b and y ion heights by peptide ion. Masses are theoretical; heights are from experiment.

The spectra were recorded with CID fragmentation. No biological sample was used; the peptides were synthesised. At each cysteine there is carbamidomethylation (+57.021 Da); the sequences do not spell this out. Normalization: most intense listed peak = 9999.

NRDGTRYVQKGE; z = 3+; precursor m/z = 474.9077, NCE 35
m=148.060 h=400 [y(1)]
m=205.082 h=1500 [y(2)]
m=222.104 h=100 [b(4)^2]
m=271.151 h=400 [b(2)]
m=272.627 h=200 [b(5)^2]
m=333.177 h=900 [y(3)]
m=350.678 h=1600 [b(6)^2]
m=362.187 h=200 [y(6)^2]
m=386.178 h=4199 [b(3)]
m=432.210 h=5698 [b(7)^2]
m=440.238 h=500 [y(7)^2]
m=443.200 h=1400 [b(4)]
m=461.235 h=300 [y(4)]
m=481.744 h=2300 [b(8)^2]
m=490.762 h=400 [y(8)^2]
m=519.272 h=6098 [y(9)^2]
m=544.247 h=200 [b(5)]
m=545.773 h=5097 [b(9)^2]
m=560.304 h=500 [y(5)]
m=576.786 h=1400 [y(10)^2]
m=609.821 h=9999 [b(10)^2]
m=638.331 h=1600 [b(11)^2]
m=723.367 h=500 [y(6)]

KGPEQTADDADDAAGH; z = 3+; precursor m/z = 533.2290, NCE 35
m=156.077 h=1000 [y(1)]
m=186.124 h=200 [b(2)]
m=213.098 h=700 [y(2)]
m=235.603 h=300 [y(5)^2]
m=270.642 h=200 [b(5)^2]
m=283.176 h=200 [b(3)]
m=284.135 h=1800 [y(3)]
m=293.117 h=500 [y(6)^2]
m=321.166 h=500 [b(6)^2]
m=328.635 h=700 [y(7)^2]
m=355.172 h=2400 [y(4)]
m=356.685 h=1300 [b(7)^2]
m=386.149 h=800 [y(8)^2]
m=412.219 h=600 [b(4)]
m=414.198 h=1800 [b(8)^2]
m=443.662 h=1999 [y(9)^2]
m=470.199 h=4399 [y(5)]
m=471.712 h=5497 [b(9)^2]
m=479.181 h=1200 [y(10)^2]
m=507.230 h=9999 [b(10)^2]
m=540.278 h=1000 [b(5)]
m=564.744 h=3000 [b(11)^2]
m=585.226 h=7900 [y(6)]
m=593.734 h=1100 [y(12)^2]
m=622.257 h=3999 [b(12)^2]
m=641.325 h=1500 [b(6)]
m=656.263 h=2199 [y(7)]
m=658.255 h=3300 [y(13)^2]
m=693.294 h=1400 [b(14)^2]
m=706.782 h=900 [y(14)^2]
m=712.362 h=2800 [b(7)]
m=721.805 h=1899 [b(15)^2]
m=735.292 h=2300 [y(15)^2]
m=771.290 h=1200 [y(8)]
m=827.389 h=900 [b(8)]
m=886.317 h=1800 [y(9)]
m=942.416 h=800 [b(9)]
m=1013.453 h=200 [b(10)]

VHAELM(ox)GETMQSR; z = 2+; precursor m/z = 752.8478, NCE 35
m=237.135 h=1794 [b(2)]
m=262.151 h=384 [y(2)]
m=308.172 h=1410 [b(3)]
m=376.174 h=384 [y(6)^2]
m=390.210 h=384 [y(3)]
m=437.214 h=641 [b(4)]
m=478.202 h=128 [y(8)^2]
m=521.250 h=1025 [y(4)]
m=534.744 h=128 [y(9)^2]
m=550.298 h=2179 [b(5)]
m=622.298 h=1794 [y(5)]
m=634.784 h=641 [y(11)^2]
m=665.792 h=256 [b(12)^2]
m=697.334 h=2051 [b(6)]
m=703.314 h=3974 [y(12)^2]
m=808.362 h=3332 [y(7)]
m=883.398 h=1410 [b(8)]
m=955.397 h=2949 [y(8)]
m=984.445 h=256 [b(9)]
m=1068.481 h=3332 [y(9)]
m=1115.486 h=769 [b(10)]
m=1197.524 h=3845 [y(10)]
m=1243.545 h=1410 [b(11)]
m=1268.561 h=9999 [y(11)]
m=1330.577 h=384 [b(12)]

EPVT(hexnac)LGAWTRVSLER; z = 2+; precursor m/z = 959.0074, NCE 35
m=504.278 h=300 [y(4)]
m=603.346 h=200 [y(5)]
m=644.362 h=100 [y(11)^2]
m=796.426 h=200 [y(12)^2]
m=845.960 h=400 [y(13)^2]
m=860.495 h=200 [y(7)]
m=894.486 h=9999 [y(14)^2]
m=1158.568 h=400 [b(9)]
m=1613.853 h=100 [b(13)]
m=1742.896 h=500 [b(14)]

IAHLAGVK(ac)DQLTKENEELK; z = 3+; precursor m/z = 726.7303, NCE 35
m=260.197 h=440 [y(2)]
m=322.187 h=1758 [b(3)]
m=389.239 h=110 [y(3)]
m=435.271 h=989 [b(4)]
m=495.759 h=220 [y(8)^2]
m=506.309 h=1208 [b(5)]
m=538.298 h=220 [b(10)^2]
m=552.301 h=220 [y(9)^2]
m=563.330 h=220 [b(6)]
m=594.840 h=220 [b(11)^2]
m=616.330 h=879 [y(10)^2]
m=632.325 h=330 [y(5)]
m=645.364 h=110 [b(12)^2]
m=662.398 h=769 [b(7)]
m=673.844 h=330 [y(11)^2]
m=709.412 h=549 [b(13)^2]
m=758.896 h=549 [y(12)^2]
m=761.368 h=330 [y(6)]
m=808.430 h=769 [y(13)^2]
m=830.954 h=110 [b(15)^2]
m=832.504 h=330 [b(8)]
m=836.941 h=3956 [y(14)^2]
m=872.460 h=9999 [y(15)^2]
m=889.463 h=440 [y(7)]
m=895.476 h=330 [b(16)^2]
m=929.002 h=6480 [y(16)^2]
m=947.531 h=769 [b(9)]
m=959.997 h=1428 [b(17)^2]
m=990.510 h=659 [y(8)]
m=997.531 h=1868 [y(17)^2]
m=1016.539 h=440 [b(18)^2]
m=1033.050 h=330 [y(18)^2]
m=1075.589 h=220 [b(10)]
m=1103.594 h=220 [y(9)]
m=1188.674 h=220 [b(11)]
m=1231.653 h=110 [y(10)]
m=1289.721 h=110 [b(12)]

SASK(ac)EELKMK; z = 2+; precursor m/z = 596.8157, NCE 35
m=246.108 h=600 [b(3)]
m=278.153 h=1400 [y(2)]
m=324.691 h=200 [y(5)^2]
m=389.212 h=200 [y(6)^2]
m=394.195 h=200 [b(7)^2]
m=406.248 h=1400 [y(3)]
m=416.214 h=1000 [b(4)]
m=458.243 h=500 [b(8)^2]
m=474.265 h=2400 [y(7)^2]
m=517.781 h=9999 [y(8)^2]
m=519.332 h=2199 [y(4)]
m=523.763 h=600 [b(9)^2]
m=545.257 h=1000 [b(5)]
m=553.300 h=1500 [y(9)^2]
m=648.375 h=2099 [y(5)]
m=674.299 h=500 [b(6)]
m=777.417 h=3100 [y(6)]
m=787.383 h=1300 [b(7)]
m=915.478 h=800 [b(8)]
m=947.523 h=1600 [y(7)]
m=1034.555 h=1800 [y(8)]
m=1046.519 h=4299 [b(9)]

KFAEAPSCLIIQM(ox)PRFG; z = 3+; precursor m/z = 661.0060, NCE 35
m=223.108 h=200 [y(2)]
m=312.152 h=100 [y(5)^2]
m=376.181 h=300 [y(6)^2]
m=432.723 h=800 [y(7)^2]
m=476.250 h=6899 [b(4)]
m=489.266 h=700 [y(8)^2]
m=502.747 h=700 [b(9)^2]
m=545.807 h=600 [y(9)^2]
m=547.287 h=1400 [b(5)]
m=559.289 h=1700 [b(10)^2]
m=615.831 h=2500 [b(11)^2]
m=623.297 h=2900 [y(5)]
m=625.823 h=500 [y(10)^2]
m=644.340 h=500 [b(6)]
m=679.860 h=1899 [b(12)^2]
m=717.865 h=300 [y(12)^2]
m=751.356 h=3200 [y(6)]
m=753.378 h=9999 [b(13)^2]
m=801.905 h=200 [b(14)^2]
m=853.424 h=500 [y(15)^2]
m=864.440 h=2800 [y(7)]
m=879.955 h=2199 [b(15)^2]
m=891.403 h=300 [b(8)]
m=926.958 h=300 [y(16)^2]
m=977.524 h=500 [y(8)]
m=1004.487 h=600 [b(9)]
m=1117.571 h=900 [b(10)]
m=1230.655 h=200 [b(11)]

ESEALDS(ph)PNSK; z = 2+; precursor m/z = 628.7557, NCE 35
m=217.082 h=200 [b(2)]
m=234.145 h=400 [y(2)]
m=346.124 h=400 [b(3)]
m=348.188 h=200 [y(3)]
m=364.137 h=100 [y(6)^2]
m=417.162 h=400 [b(4)]
m=420.679 h=200 [y(7)^2]
m=445.241 h=1899 [y(4)]
m=456.197 h=700 [y(8)^2]
m=520.718 h=1000 [y(9)^2]
m=530.246 h=1400 [b(5)]
m=564.234 h=900 [y(10)^2]
m=612.239 h=5698 [y(5)]
m=645.273 h=1000 [b(6)]
m=727.266 h=9999 [y(6)]
m=812.271 h=300 [b(7)]
m=840.350 h=4199 [y(7)]
m=911.387 h=2600 [y(8)]
m=1023.367 h=200 [b(9)]
m=1040.430 h=200 [y(9)]
m=1110.399 h=300 [b(10)]
m=1127.462 h=200 [y(10)]

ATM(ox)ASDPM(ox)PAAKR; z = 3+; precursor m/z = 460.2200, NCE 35
m=173.092 h=700 [b(2)]
m=175.119 h=100 [y(1)]
m=271.674 h=400 [y(5)^2]
m=303.214 h=100 [y(2)]
m=320.127 h=700 [b(3)]
m=374.251 h=200 [y(3)]
m=391.165 h=1000 [b(4)]
m=393.718 h=9999 [y(7)^2]
m=445.288 h=500 [y(4)]
m=451.232 h=1600 [y(8)^2]
m=478.197 h=300 [b(5)]
m=494.748 h=2600 [y(9)^2]
m=530.266 h=7201 [y(10)^2]
m=542.341 h=1200 [y(5)]
m=593.224 h=1800 [b(6)]
m=603.784 h=7299 [y(11)^2]
m=786.429 h=200 [y(7)]

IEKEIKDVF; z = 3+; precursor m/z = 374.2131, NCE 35
m=166.086 h=5200 [y(1)]
m=243.134 h=1700 [b(2)]
m=250.639 h=300 [b(4)^2]
m=265.155 h=300 [y(2)]
m=307.181 h=300 [b(5)^2]
m=311.184 h=200 [y(5)^2]
m=428.742 h=1200 [b(7)^2]
m=439.753 h=1999 [y(7)^2]
m=478.277 h=9999 [b(8)^2]
m=500.271 h=400 [b(4)]
m=504.274 h=7597 [y(8)^2]
m=508.277 h=800 [y(4)]
m=613.356 h=1000 [b(5)]
m=621.361 h=200 [y(5)]
m=741.451 h=300 [b(6)]
m=750.403 h=200 [y(6)]

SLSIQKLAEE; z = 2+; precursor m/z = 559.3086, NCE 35
m=201.123 h=2474 [b(2)]
m=277.103 h=1959 [y(2)]
m=288.155 h=1031 [b(3)]
m=329.200 h=412 [b(6)^2]
m=348.140 h=1443 [y(3)]
m=359.193 h=309 [y(6)^2]
m=385.742 h=206 [b(7)^2]
m=401.239 h=825 [b(4)]
m=415.735 h=309 [y(7)^2]
m=421.261 h=309 [b(8)^2]
m=459.251 h=3506 [y(8)^2]
m=461.224 h=1134 [y(4)]
m=485.782 h=1959 [b(9)^2]
m=515.793 h=1959 [y(9)^2]
m=529.298 h=1959 [b(5)]
m=589.319 h=3506 [y(5)]
m=657.393 h=1031 [b(6)]
m=717.378 h=6391 [y(6)]
m=770.477 h=3608 [b(7)]
m=830.462 h=2062 [y(7)]
m=841.514 h=7836 [b(8)]
m=917.494 h=9999 [y(8)]
m=970.557 h=6288 [b(9)]

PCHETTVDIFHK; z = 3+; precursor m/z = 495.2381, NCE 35
m=147.113 h=206 [y(1)]
m=198.078 h=206 [b(3)^2]
m=258.091 h=928 [b(2)]
m=262.600 h=1443 [b(4)^2]
m=272.666 h=825 [y(4)^2]
m=284.172 h=721 [y(2)]
m=313.124 h=2885 [b(5)^2]
m=330.179 h=1443 [y(5)^2]
m=363.647 h=3195 [b(6)^2]
m=379.713 h=1855 [y(6)^2]
m=395.150 h=1855 [b(3)]
m=413.182 h=2165 [b(7)^2]
m=430.237 h=1237 [y(7)^2]
m=431.240 h=3195 [y(3)]
m=470.695 h=4123 [b(8)^2]
m=480.761 h=2885 [y(8)^2]
m=524.192 h=1340 [b(4)]
m=527.237 h=1855 [b(9)^2]
m=544.324 h=2885 [y(4)]
m=545.282 h=1855 [y(9)^2]
m=600.771 h=721 [b(10)^2]
m=613.812 h=5156 [y(10)^2]
m=625.240 h=1649 [b(5)]
m=659.351 h=9999 [y(5)]
m=669.301 h=1753 [b(11)^2]
m=693.827 h=1753 [y(11)^2]
m=726.288 h=2578 [b(6)]
m=758.420 h=2990 [y(6)]
m=825.356 h=515 [b(7)]
m=859.467 h=1546 [y(7)]
m=940.383 h=825 [b(8)]
m=960.515 h=412 [y(8)]
m=1053.467 h=103 [b(9)]
m=1200.535 h=309 [b(10)]